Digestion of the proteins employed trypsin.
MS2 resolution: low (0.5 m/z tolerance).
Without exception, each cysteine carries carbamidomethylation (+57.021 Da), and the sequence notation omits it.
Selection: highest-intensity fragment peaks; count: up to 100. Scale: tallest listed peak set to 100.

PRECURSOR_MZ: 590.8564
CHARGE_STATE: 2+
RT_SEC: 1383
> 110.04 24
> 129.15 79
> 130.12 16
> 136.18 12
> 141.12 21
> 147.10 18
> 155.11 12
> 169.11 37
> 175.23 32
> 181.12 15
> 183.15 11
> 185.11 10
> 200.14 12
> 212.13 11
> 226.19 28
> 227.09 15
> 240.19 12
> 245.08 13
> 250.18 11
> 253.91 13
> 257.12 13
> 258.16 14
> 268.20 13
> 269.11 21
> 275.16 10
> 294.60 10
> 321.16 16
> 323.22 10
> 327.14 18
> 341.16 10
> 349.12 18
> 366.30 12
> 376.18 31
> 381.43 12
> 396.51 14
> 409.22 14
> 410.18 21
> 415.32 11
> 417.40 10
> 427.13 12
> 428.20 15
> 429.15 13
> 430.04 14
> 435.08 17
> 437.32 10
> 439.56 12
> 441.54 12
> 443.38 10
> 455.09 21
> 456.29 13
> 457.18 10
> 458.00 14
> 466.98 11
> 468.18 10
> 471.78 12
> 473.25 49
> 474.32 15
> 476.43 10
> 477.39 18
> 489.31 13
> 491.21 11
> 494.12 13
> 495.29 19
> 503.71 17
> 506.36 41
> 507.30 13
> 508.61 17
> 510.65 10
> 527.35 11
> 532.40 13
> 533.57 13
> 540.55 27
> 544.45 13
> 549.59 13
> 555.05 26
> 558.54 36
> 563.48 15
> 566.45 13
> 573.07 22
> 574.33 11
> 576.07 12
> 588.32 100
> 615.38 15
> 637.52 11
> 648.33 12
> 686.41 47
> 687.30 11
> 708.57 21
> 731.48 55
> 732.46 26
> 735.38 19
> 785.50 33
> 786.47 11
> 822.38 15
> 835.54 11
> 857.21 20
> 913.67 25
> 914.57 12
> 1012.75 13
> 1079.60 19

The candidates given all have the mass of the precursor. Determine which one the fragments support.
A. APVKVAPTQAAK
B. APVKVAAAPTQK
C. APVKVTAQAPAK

Option: B; peptide: APVKVAAAPTQK.

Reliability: secure
Ions assigned: 129.15 [y1-H2O], 141.12 [a2], 147.10 [y1], 169.11 [b2], 240.19 [a3], 250.18 [b3-H2O], 258.16 [y2-NH3], 268.20 [b3], 275.16 [y2], 376.18 [y3], 473.25 [y4], 474.32 [y4 isotope], 477.39 [b5-H2O], 495.29 [b5], 527.35 [y5-NH3], 544.45 [y5], 566.45 [b6], 615.38 [y6], 637.52 [b7], 686.41 [y7], 687.30 [y7 isotope], 785.50 [y8], 786.47 [y8 isotope], 913.67 [y9], 914.57 [y9 isotope], 1012.75 [y10]